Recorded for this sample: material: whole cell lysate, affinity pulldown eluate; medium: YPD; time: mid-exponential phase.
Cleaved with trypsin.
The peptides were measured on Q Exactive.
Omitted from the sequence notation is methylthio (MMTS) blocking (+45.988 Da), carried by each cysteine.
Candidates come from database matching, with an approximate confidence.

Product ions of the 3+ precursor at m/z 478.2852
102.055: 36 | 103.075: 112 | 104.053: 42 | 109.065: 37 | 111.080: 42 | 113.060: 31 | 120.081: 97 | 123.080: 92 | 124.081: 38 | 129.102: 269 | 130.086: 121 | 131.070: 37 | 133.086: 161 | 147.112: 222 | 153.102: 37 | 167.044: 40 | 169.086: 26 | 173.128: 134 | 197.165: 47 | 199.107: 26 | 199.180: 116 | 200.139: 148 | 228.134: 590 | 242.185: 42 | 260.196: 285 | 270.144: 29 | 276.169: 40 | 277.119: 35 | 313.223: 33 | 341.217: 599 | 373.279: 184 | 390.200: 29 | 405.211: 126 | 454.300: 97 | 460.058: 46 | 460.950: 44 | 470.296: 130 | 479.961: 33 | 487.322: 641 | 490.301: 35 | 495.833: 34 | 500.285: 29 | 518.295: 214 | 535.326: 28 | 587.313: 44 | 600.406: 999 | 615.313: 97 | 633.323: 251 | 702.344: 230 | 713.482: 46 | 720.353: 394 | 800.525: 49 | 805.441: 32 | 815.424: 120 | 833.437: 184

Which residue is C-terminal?
It is lysine (K).

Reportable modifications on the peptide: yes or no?
No modifications to list.

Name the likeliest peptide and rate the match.
KFELDSLINLLK
Probability: 0.99

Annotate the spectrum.
600.406 -> y5; 487.322 -> y4; 341.217 -> internal LIN; 228.134 -> internal IN; 720.353 -> b6; 260.196 -> y2; 129.102 -> y1-H2O; 633.323 -> b5; 702.344 -> b6-H2O; 147.112 -> y1; 518.295 -> b4; 833.437 -> b7; 373.279 -> y3; 200.139 -> internal IN-CO; 470.296 -> y4-NH3; 405.211 -> b3; 130.086 -> y1-NH3; 815.424 -> b7-H2O; 615.313 -> b5-H2O; 454.300 -> internal LINL; 120.081 -> F immonium; 800.525 -> y7; 713.482 -> y6; 242.185 -> y2-H2O; 276.169 -> b2; 102.055 -> E immonium; 490.301 -> a4; 277.119 -> internal FE; 805.441 -> a7; 500.285 -> b4-H2O; 390.200 -> internal FEL

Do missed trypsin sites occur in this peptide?
1 missed, following K1.